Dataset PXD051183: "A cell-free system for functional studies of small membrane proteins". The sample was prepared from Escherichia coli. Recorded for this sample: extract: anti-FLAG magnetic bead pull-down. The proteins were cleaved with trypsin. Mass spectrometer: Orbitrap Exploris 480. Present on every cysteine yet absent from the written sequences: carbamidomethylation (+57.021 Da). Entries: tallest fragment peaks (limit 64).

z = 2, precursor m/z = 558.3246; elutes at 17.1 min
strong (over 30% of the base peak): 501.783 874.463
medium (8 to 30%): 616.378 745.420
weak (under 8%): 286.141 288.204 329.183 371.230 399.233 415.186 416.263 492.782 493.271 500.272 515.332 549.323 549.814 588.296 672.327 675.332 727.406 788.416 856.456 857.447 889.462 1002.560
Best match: IKEETVQLR
Match confidence: very high, 99%
Modifications: none; Formula: C48H86N14O16; Calculated mass: 1114.6346 Da; Precursor mass error: +0.0 ppm; Share of listed intensity explained: 92%; Source protein: Mechanosensitive channel MscK (mscK, P77338); Position in protein: 84-92; Organism: Escherichia coli; Neutral mass: 1114.635 Da; Stretches of unproven order: L8-R9
Fragment assignments: 288.204 [y2], 329.183 [TVQ internal], 371.230 [b3], 399.233 [y3-NH3], 416.263 [y3], 492.782 [y8-H2O 2+], 493.271 [y8-NH3 2+], 500.272 [b4], 501.783 [y8 2+], 515.332 [y4], 549.323 [p-H2O 2+], 549.814 [p-NH3 2+], 616.378 [y5], 727.406 [y6-H2O], 745.420 [y6], 856.456 [y7-H2O], 874.463 [y7], 1002.560 [y8]